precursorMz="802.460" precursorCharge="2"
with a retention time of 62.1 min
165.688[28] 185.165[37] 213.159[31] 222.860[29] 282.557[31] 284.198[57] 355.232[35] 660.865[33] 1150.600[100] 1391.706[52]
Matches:
#1 VIAAVSHELITSTTR[+6.0201] (prob. 85%)
Mods: a heavy SILAC label on R15 | Formula: C63[13C]6H120N20O23 | Theoretical neutral mass: 1602.9036 Da | Bonds covered: 4 of 14 | Protein's organism: Homo sapiens | Precursor neutral mass: 1602.905 Da | Order not fixed by the main ion series: V1-I2, S6-R15
Peak annotations:
| m/z | ion |
|---|---|
| 185.165 | a2 |
| 213.159 | b2 |
| 284.198 | b3 |
| 355.232 | b4 |
| 660.865 | y12 2+ |
| 1150.600 | y10 |

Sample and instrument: The material is from Homo sapiens. Conditions of this sample: strain: SNU-1; material: cells; health: stomach cancer; fraction: fraction 7. Digestion protease: trypsin. How were the spectra acquired? On Q Exactive, using HCD.